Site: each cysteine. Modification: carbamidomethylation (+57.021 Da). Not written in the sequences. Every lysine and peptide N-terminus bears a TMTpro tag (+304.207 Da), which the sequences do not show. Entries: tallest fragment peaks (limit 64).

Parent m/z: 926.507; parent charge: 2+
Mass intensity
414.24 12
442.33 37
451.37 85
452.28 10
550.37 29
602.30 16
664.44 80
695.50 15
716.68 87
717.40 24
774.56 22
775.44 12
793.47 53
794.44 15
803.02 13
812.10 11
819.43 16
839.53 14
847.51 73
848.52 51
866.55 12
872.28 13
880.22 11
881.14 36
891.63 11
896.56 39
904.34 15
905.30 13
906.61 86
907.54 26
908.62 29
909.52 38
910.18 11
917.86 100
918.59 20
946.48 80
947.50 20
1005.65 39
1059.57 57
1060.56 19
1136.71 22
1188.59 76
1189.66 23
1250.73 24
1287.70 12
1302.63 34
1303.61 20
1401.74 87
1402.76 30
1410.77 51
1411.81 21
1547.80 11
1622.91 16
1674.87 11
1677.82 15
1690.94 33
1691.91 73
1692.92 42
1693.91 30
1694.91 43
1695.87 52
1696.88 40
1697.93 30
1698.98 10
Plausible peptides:
1) HCNMVLENVK (0.99)
Mods: only the fixed ones | Formula: C67[13C]14H136N18[15N]4O22S2
Ions assigned: 414.24 -> a1, 442.33 -> b1, 451.37 -> y1, 452.28 -> y1 iso1, 550.37 -> y2, 602.30 -> b2, 664.44 -> y3, 793.47 -> y4, 794.44 -> y4 iso1, 819.43 -> a4, 847.51 -> b4, 906.61 -> y5, 907.54 -> y5 iso1, 917.86 -> prec-H2O++, 946.48 -> b5, 947.50 -> b5 iso1, 1005.65 -> y6, 1059.57 -> b6, 1060.56 -> b6 iso1, 1136.71 -> y7, 1188.59 -> b7, 1189.66 -> b7 iso1, 1250.73 -> y8, 1302.63 -> b8, 1303.61 -> b8 iso1, 1401.74 -> b9, 1402.76 -> b9 iso1, 1410.77 -> y9, 1411.81 -> y9 iso1

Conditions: The sample derives from Rattus norvegicus. Sample details: material: neurointermediate lobe of pituitary; strain: Sprague Dawley; fraction: 10. Peptides were generated by digestion with trypsin. For these measurements the instrument was Orbitrap Fusion Lumos and fragmentation was done by CID. Expect fragment mass errors of up to 0.5 m/z.